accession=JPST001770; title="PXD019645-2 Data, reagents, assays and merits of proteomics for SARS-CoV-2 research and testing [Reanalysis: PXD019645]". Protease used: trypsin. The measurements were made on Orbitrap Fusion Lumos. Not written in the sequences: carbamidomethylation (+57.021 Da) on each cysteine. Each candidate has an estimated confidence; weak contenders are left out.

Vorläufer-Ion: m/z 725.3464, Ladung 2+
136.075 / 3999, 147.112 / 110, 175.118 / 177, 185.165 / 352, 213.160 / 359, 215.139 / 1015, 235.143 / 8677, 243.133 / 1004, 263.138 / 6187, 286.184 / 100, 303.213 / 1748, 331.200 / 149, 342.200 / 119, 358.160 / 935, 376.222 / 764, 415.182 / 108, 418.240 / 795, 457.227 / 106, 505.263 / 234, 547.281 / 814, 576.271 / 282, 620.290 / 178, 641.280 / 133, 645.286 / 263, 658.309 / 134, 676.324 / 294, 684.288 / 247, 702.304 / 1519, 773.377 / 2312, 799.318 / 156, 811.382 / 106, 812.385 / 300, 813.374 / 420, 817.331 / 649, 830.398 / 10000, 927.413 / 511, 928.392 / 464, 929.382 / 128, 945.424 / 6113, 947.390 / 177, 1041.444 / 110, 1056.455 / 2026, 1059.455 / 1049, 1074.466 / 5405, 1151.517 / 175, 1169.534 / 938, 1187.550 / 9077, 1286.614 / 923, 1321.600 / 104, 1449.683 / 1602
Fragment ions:
- imm Y, 136.075
- y1, 147.112
- internal VL-CO, 185.165
- internal VL, 213.160
- internal LE-CO, 215.139
- a2, 235.143
- internal LE, 243.133
- b2, 263.138
- y2-NH3, 286.184
- y2, 303.213
- internal VLE, 342.200
- internal LED, 358.160
- b3, 376.222
- internal LEDG, 415.182
- y3, 418.240
- internal VLED, 457.227
- b4, 505.263
- y4, 547.281
- b5, 620.290
- y5-H2O, 658.309
- y5, 676.324
- y6, 773.377
- y7-H2O, 812.385
- y7-NH3, 813.374
- y7, 830.398
- y8-H2O, 927.413
- y8-NH3, 928.392
- y8, 945.424
- y9-H2O, 1056.455
- y9, 1074.466
- y10-H2O, 1169.534
- y10, 1187.550
- y11, 1286.614
- precursor, 1449.683
ID: YVLEDGPEEDRK (prob. 0.99)
Formula: C62H96N16O24 | Calculated mass: 1448.6783 Da | Error: -0.1 ppm | Intensity explained: 93% | Measured neutral mass: 1448.678 Da | Stretches of unproven order: none